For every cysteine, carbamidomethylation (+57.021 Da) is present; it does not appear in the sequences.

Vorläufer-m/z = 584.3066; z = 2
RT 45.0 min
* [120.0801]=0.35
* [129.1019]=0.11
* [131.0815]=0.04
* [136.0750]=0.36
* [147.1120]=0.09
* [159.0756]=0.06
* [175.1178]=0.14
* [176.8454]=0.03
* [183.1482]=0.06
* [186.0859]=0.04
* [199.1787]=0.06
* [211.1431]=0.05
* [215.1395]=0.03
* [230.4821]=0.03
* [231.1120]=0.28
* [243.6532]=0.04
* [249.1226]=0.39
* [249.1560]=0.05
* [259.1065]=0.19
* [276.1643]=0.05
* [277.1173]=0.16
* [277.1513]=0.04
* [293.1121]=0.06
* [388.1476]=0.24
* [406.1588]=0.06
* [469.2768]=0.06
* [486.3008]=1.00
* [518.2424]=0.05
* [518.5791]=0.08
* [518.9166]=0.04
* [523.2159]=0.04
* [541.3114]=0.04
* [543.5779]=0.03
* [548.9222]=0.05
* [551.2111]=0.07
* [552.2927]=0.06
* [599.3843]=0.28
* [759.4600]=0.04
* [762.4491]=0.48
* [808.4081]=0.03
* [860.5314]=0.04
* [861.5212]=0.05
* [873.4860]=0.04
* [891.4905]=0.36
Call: EFEYLPITR (prob. 99%)
Elemental formula: C55H82N12O16; Theoretical neutral mass: 1166.5972 Da; Precursor error: +1.3 ppm; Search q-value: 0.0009; Organism: Caenorhabditis elegans; Precursor neutral mass: 1166.599 Da
Fragment annotation: 175.1178 y1 | 276.1643 y2 | 486.3008 y4 | 243.6532 y4(2+) | 599.3843 y5 | 762.4491 y6 | 891.4905 y7 | 277.1173 b2 | 406.1588 b3 | 469.2768 y4-NH3 | 873.4860 y7-H2O | 259.1065 b2-H2O | 388.1476 b3-H2O | 551.2111 b4-H2O | 249.1226 a2 | 183.1482 LP-CO internal | 211.1431 LP internal | 215.1395 IT internal | 249.1560 YL-CO internal | 277.1513 YL internal | 293.1121 EY internal | 120.0801 F immonium | 136.0750 Y immonium

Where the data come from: Derived from Caenorhabditis elegans. Experimental condition: material: embryos; treatment: heat stress (26 °C); extract: GFP-Trap immunoprecipitation. Cleavage enzyme: trypsin. MS instrument: Orbitrap Exploris 480 | fragmentation: HCD.